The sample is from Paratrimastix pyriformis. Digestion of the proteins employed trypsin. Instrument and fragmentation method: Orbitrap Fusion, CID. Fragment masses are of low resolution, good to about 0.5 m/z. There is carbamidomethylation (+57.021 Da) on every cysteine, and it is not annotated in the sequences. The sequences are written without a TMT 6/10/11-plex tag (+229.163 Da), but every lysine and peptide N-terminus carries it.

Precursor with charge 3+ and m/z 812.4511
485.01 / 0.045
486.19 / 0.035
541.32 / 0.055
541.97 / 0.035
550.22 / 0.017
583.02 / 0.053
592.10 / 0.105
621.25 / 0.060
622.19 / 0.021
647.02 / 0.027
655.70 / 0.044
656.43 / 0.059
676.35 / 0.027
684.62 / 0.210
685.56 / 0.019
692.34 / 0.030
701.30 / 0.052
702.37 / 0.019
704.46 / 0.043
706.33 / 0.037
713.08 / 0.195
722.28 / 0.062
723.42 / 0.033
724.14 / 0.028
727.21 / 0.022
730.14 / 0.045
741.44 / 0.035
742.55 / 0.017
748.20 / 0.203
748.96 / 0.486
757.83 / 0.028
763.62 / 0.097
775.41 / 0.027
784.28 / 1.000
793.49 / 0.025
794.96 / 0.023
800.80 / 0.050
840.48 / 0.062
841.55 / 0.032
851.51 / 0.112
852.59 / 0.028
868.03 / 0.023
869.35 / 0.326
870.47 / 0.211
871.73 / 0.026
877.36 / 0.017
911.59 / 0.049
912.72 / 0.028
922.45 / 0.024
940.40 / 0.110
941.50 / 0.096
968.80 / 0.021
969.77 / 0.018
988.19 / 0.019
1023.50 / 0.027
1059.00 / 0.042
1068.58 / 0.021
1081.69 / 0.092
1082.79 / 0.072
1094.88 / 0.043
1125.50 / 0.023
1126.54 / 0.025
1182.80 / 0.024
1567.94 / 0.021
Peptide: VALDIVAGLTQGGAAPAPAAAAATE (prob. 90%)
Molecular formula: C104[13C]4H180N27[15N]O35
Monoisotopic mass: 2434.3270 Da
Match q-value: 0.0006
Protein match: NAD(P) transhydrogenase, mitochondrial (PAPYR_8461, B0F474)
Protein's organism: Paratrimastix pyriformis
Precursor neutral mass: 2434.331 Da
Specificity: one end was not made by the enzyme
Order taken from the database: V1-I5, G8-L9, P16-A17, P18-E25
Assigned peaks: b10 2+ = 592.10 | b12 2+ = 684.62 | y8 = 701.30 | y8 13C = 702.37 | b13 2+ = 713.08 | b5 = 741.44 | b5 13C = 742.55 | b14 2+ = 748.20 | b15 2+ = 784.28 | b6 = 840.48 | b6 13C = 841.55 | y10-H2O = 851.51 | y10-H2O 13C = 852.59 | b17 2+ = 868.03 | y10 = 869.35 | y10 13C = 870.47 | b7 = 911.59 | b7 13C = 912.72 | y11-H2O = 922.45 | y11 = 940.40 | y13 = 1068.58 | b9 = 1081.69 | b9 13C = 1082.79 | y14 = 1125.50 | b10 = 1182.80